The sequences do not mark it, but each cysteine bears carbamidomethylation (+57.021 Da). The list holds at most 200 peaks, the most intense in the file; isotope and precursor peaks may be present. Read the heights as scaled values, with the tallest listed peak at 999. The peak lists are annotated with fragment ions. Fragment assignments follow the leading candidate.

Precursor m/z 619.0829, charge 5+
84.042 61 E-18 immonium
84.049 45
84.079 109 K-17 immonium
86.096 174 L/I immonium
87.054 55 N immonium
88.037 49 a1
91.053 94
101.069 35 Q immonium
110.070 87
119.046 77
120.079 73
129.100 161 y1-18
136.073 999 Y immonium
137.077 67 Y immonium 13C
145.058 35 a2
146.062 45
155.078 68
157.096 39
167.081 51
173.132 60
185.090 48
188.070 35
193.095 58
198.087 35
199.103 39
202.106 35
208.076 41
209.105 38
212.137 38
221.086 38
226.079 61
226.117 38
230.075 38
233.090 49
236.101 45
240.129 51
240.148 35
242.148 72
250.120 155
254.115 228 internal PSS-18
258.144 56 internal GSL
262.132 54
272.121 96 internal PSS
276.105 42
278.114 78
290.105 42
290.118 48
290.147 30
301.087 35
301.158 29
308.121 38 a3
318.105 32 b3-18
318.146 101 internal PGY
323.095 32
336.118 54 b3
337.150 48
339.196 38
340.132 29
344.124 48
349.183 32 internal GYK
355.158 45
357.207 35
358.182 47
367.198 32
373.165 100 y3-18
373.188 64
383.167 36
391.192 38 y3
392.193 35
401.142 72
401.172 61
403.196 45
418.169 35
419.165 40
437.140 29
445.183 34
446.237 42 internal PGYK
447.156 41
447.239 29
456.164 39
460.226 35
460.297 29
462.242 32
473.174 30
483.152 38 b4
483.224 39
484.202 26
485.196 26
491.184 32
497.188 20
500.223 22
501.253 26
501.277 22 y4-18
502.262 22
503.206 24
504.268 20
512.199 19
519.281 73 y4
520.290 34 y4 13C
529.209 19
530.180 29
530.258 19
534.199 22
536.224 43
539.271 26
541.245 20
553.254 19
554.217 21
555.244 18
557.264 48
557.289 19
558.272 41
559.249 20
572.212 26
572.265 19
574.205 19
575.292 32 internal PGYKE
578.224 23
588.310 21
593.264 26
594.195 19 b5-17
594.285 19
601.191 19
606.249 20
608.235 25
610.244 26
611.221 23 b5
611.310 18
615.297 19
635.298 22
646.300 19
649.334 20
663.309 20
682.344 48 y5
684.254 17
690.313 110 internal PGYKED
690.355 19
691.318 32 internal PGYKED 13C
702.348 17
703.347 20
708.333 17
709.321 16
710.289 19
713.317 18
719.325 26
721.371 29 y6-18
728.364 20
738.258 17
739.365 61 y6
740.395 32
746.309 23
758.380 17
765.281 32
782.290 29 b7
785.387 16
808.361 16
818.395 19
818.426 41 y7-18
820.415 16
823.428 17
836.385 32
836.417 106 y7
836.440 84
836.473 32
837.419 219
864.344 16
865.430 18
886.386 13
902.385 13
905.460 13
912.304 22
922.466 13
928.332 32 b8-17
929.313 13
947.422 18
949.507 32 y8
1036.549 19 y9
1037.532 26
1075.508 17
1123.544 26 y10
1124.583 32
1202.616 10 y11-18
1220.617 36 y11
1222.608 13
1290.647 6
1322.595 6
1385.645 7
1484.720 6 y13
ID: DGYM(ox)QNGYYGSLQNYTPSSLPGYKEDK
Probability: 90%
Modified residues: oxidation on M4; Chemical formula: C136H195N33O48S; Theoretical neutral mass: 3090.3553 Da; Error: +7.4 ppm; Backbone bonds with an ion: 14 of 26; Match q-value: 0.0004; Species: Helicobacter pylori; Measured neutral mass: 3090.378 Da; Stretches of unproven order: D1-Y3, N6-G7, Y8-N14, Y15-T16, E25-K27

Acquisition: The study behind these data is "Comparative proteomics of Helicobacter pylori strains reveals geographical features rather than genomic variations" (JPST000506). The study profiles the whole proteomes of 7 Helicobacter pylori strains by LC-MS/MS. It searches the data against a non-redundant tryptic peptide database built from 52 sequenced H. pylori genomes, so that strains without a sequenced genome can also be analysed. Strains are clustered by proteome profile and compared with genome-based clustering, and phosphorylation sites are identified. Sample conditions: organism: Helicobacter pylori. Peptides were produced with trypsin as the protease.